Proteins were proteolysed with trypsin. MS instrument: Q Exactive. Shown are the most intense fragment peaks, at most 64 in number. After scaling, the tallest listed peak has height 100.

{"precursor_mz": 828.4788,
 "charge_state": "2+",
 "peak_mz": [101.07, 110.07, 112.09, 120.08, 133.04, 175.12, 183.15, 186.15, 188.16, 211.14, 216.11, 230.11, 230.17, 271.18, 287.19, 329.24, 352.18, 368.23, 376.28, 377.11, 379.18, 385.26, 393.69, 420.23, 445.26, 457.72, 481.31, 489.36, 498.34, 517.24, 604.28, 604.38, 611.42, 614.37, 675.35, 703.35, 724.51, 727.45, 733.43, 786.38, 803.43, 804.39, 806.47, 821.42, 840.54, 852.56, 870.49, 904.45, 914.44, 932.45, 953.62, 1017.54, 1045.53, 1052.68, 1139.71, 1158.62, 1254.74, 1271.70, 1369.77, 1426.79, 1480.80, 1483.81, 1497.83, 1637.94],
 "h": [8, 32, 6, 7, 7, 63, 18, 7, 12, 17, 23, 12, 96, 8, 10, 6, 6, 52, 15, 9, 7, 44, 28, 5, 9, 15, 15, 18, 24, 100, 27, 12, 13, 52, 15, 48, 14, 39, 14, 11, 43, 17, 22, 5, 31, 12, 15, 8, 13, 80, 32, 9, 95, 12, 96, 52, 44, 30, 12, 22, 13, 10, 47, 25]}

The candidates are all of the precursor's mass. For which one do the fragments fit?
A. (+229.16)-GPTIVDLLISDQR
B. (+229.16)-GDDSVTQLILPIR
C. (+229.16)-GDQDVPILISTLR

(+229.16)-GDDSVTQLILPIR, choice B. How many b and y ions does each candidate match? 3 for A, 20 for B and 4 for C.

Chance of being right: 0.99
Annotation: 101.07 imm Q, 112.09 imm R-NH3, 175.12 y1, 183.15 internal-LP-CO, 211.14 internal-LP, 230.11 internal-TQ, 230.17 whole tag, 271.18 y2-NH3, 287.19 b1, 368.23 y3-NH3, 385.26 y3, 481.31 y4-NH3, 498.34 y4, 517.24 b3, 604.28 b4, 611.42 y5, 675.35 a5, 703.35 b5, 724.51 y6, 786.38 b6-H2O, 804.39 b6, 852.56 y7, 904.45 a7, 914.44 b7-H2O, 932.45 b7, 953.62 y8, 1017.54 a8, 1045.53 b8, 1052.68 y9, 1139.71 y10, 1158.62 b9, 1254.74 y11, 1271.70 b10, 1369.77 y12